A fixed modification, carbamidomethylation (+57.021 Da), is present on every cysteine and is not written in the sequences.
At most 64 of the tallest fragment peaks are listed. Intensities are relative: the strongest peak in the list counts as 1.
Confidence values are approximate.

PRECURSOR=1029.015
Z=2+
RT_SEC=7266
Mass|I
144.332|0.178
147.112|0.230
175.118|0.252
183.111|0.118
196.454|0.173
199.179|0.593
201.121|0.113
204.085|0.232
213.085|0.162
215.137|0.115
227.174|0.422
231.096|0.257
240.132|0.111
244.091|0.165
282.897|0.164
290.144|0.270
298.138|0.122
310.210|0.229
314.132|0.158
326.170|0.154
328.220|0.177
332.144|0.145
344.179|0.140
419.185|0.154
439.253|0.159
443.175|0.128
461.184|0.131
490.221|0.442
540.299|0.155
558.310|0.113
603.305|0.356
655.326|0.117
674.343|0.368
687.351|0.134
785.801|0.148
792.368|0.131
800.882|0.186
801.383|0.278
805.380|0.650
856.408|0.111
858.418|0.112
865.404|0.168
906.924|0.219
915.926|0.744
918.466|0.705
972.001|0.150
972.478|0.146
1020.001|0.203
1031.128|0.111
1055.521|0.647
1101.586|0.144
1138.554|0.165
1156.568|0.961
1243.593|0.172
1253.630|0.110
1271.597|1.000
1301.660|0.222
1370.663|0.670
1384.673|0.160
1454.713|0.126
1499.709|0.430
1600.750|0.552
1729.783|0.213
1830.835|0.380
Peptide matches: {"ILTETEVDTHLMALAERD": "99%"}
Formula: C87H145N23O32S
Matched intensity: 78%
Bonds covered: 15 of 17
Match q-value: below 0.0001
Protein: Proteasome subunit alpha type (LOC115573545, A0A671VIW7)
Location: 237-254
Precursor neutral mass: 2056.015 Da
Assigned peaks:
y2: 290.144
y3: 419.185
y4: 490.221
y5: 603.305
y6: 674.343
y7: 805.380
y8: 918.466
y9: 1055.521
y10: 1156.568
y11: 1271.597
y12: 1370.663
y13: 1499.709
y14: 1600.750
y14 2+: 800.882
y15: 1729.783
y15 2+: 865.404
y16: 1830.835
y16 2+: 915.926
b2: 227.174
b3: 328.220
b5: 558.310
b6: 687.351
b13: 1454.713
y10-H2O: 1138.554
y14-NH3 2+: 792.368
y16-H2O 2+: 906.924
b3-H2O: 310.210
b4-H2O: 439.253
b5-H2O: 540.299
a2: 199.179
p-H2O 2+: 1020.001
TE-H2O internal: 213.085
LT internal: 215.137
TE internal: 231.096
TET-H2O internal: 314.132
LTE-H2O internal: 326.170
TET internal: 332.144
LTE internal: 344.179
TETE internal: 461.184
y14 2+ M+1: 801.383

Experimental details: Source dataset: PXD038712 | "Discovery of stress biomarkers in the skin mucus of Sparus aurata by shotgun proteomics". Source organism: Sparus aurata. Conditions of this sample: material: skin mucus; treatment: hypoxia. Digested with trypsin. Run on Q Exactive.